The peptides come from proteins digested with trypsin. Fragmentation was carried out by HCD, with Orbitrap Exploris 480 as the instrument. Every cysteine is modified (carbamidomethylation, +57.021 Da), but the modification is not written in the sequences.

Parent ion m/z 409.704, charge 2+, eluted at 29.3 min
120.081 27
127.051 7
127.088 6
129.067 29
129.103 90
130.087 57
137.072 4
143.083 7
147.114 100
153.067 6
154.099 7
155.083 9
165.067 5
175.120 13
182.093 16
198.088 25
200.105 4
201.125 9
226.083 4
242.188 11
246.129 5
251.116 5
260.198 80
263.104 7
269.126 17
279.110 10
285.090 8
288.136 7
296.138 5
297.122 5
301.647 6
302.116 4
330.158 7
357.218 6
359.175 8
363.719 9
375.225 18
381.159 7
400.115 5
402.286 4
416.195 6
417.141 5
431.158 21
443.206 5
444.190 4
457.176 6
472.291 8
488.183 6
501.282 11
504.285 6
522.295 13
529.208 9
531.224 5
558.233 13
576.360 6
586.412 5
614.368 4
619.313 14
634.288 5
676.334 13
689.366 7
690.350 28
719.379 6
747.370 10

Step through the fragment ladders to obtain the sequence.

With a charge of 2+, the precursor at m/z 409.704 amounts to 817.393 Da as a neutral molecule.

In the y series, reading runs from the C-terminus and begins at water plus a proton (19.018):
y1 147.114: +128.096 = K
y2 260.198: +113.084 = L/I
y3 375.225: +115.027 = D
y4 522.295: +147.070 = F
y5 619.313: +97.018 = N(-17.03)
y6 690.350: +71.037 = A
Subtracting the last y ion from MH+: 128.05 = a gap consistent with Q, or A + G

The b series goes from the N-terminus, and its starting value is a proton (1.007):
b ion 129.067: +128.060 = a gap consistent with Q, or A + G
b ion 200.105: +71.038 = A
b ion 297.122: +97.017 = N(-17.03)
b ion 444.190: +147.068 = F
Gap between the last b ion and the whole peptide (MH+, less water): 356.20 = residues not identified by this step

Together the steps give <128.060>AN(-17.03)FDLK, with each open stretch written as its mass. Each L may be isoleucine.

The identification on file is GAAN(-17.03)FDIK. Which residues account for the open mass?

The gap of 128.060 is GA, calculated 128.059.
Whole peptide: calculated 817.397 Da, measured 817.393.

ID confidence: 90%
Interpreted peaks: 120.081 [imm F], 129.067 [b2], 129.103 [y1-H2O], 130.087 [y1-NH3], 143.083 [internal AA], 147.114 [y1], 182.093 [b3-H2O], 200.105 [b3], 242.188 [y2-H2O], 260.198 [y2], 263.104 [internal FD], 269.126 [a4], 279.110 [b4-H2O], 297.122 [b4], 301.647 [y5-NH3++], 357.218 [y3-H2O], 375.225 [y3], 416.195 [a5], 431.158 [internal AN(-17.03)FD], 444.190 [b5], 504.285 [y4-H2O], 522.295 [y4], 619.313 [y5], 690.350 [y6]